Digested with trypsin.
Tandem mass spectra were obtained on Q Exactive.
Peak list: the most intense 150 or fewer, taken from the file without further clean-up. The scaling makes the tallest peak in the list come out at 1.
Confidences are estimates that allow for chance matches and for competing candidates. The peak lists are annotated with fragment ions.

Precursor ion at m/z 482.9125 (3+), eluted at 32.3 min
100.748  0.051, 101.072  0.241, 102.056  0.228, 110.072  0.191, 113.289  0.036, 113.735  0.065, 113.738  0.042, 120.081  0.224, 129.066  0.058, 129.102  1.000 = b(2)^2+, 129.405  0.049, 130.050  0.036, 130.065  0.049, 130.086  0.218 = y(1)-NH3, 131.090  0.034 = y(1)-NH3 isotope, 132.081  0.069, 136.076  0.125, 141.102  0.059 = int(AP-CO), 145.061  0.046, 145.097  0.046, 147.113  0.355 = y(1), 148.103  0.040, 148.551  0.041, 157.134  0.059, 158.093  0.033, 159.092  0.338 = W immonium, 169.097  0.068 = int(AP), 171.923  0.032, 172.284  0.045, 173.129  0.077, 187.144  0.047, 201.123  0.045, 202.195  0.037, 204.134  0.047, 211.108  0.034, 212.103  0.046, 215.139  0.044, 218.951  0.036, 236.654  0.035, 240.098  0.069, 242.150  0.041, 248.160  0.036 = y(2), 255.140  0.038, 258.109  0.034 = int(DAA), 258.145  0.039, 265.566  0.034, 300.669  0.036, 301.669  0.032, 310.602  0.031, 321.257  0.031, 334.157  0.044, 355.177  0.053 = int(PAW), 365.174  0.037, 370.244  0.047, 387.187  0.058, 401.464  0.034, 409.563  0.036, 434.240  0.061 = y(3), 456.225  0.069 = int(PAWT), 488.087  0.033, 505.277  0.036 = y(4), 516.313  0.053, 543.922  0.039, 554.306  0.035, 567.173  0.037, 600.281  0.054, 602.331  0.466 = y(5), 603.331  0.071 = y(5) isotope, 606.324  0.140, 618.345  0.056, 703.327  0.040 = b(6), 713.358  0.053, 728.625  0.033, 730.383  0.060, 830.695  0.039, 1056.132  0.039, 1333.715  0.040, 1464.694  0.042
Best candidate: KKDDTDAAPAWTK
Chance of being right: 99%
Calculated monoisotopic mass: 1445.7151 Da
Mass error: +0.4 ppm
Cleavages seen: 7 of 12
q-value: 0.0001
Observed mass: 1445.716 Da